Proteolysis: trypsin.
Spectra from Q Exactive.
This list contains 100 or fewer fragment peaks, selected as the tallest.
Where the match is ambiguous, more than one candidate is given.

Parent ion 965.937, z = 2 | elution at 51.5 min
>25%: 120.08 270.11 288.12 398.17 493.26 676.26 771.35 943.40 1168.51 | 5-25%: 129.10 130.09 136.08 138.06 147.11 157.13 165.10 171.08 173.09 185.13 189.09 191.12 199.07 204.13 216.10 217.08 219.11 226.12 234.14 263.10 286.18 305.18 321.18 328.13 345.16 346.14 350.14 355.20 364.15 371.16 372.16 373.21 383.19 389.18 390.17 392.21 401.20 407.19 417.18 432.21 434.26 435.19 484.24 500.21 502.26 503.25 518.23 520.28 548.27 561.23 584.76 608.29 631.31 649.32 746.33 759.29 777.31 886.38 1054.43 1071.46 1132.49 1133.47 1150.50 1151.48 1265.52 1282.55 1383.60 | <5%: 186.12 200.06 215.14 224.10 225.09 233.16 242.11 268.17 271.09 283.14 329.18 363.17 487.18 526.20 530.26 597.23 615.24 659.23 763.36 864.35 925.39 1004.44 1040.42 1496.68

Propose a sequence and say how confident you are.
1. FN[Deamidated]TAITNPQGDYDTSTGK (prob. 98%)

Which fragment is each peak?
147.11  y1
204.13  y2
305.18  y3
392.21  y4
493.26  y5
608.29  y6
771.35  y7
886.38  y8
943.40  y9
1071.46  y10
1168.51  y11
584.76  y11²⁺
1282.55  y12
1383.60  y13
1496.68  y14
263.10  b2
364.15  b3
435.19  b4
548.27  b5
649.32  b6
763.36  b7
129.10  y1-H2O
130.09  y1-NH3
186.12  y2-H2O
925.39  y9-H2O
1054.43  y10-NH3
1150.50  y11-H2O
1151.48  y11-NH3
1265.52  y12-NH3
346.14  b3-H2O
417.18  b4-H2O
530.26  b5-H2O
631.31  b6-H2O
746.33  b7-NH3
407.19  a4
520.28  a5
157.13  int(AI-CO)
171.08  int(TS-H2O)
173.09  int(TA)
185.13  int(AI)
189.09  int(TS)
199.07  int(N[Deamidated]T-H2O)
215.14  int(IT)
216.10  int(TN)
217.08  int(N[Deamidated]T)
226.12  int(PQ)
268.17  int(TAI-H2O)
270.11  int(N[Deamidated]TA-H2O)
283.14  int(PQG)
286.18  int(TAI)
288.12  int(N[Deamidated]TA)
329.18  int(ITN)
398.17  int(PQGD)
401.20  int(N[Deamidated]TAI)
561.23  int(PQGDY)
676.26  int(PQGDYD)
120.08  Imm-F
136.08  Imm-Y

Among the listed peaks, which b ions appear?
b2, b3, b4, b5, b6 and b7.

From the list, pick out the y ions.
y1, y2, y3, y4, y5, y6, y7, y8, y9, y10, y11, y12, y13 and y14.

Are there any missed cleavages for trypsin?
No, none.